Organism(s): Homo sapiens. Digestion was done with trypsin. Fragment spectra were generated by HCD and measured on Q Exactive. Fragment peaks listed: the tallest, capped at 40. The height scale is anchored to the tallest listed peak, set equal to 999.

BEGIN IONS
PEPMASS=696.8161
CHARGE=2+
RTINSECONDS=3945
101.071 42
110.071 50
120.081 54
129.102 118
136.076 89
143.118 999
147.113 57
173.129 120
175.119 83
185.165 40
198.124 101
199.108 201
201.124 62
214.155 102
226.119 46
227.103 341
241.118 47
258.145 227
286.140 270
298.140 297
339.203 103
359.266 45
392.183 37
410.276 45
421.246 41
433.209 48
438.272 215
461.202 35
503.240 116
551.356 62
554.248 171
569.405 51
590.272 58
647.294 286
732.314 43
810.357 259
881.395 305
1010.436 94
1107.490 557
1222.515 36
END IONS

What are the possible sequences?
[Carbamidomethyl]-LDPEAYGSPC[Carbamidomethyl]AR
Confidence in the match: 0.85

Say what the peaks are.
143.118: a(1)
1107.490: y(10)
227.103: PE internal
881.395: y(8)
298.140: PEA internal
647.294: y(6)
286.140: b(2)
810.357: y(7)
258.145: a(2)
199.108: PE-CO internal
554.248: y(10) 2+
503.240: y(4)
1010.436: y(9)
136.076: Imm-Y
175.119: y(1)
590.272: y(5)
1222.515: y(11)
461.202: PEAY internal

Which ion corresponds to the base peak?
That's a(1) at m/z 143.118, in other words the first residue (L), charge 1+, minus CO.

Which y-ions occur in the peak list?
y1, y4, y5, y6, y7, y8, y9, y10 and y11.

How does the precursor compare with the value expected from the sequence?
Against the calculated m/z of 696.8143, the error is +2.6 ppm.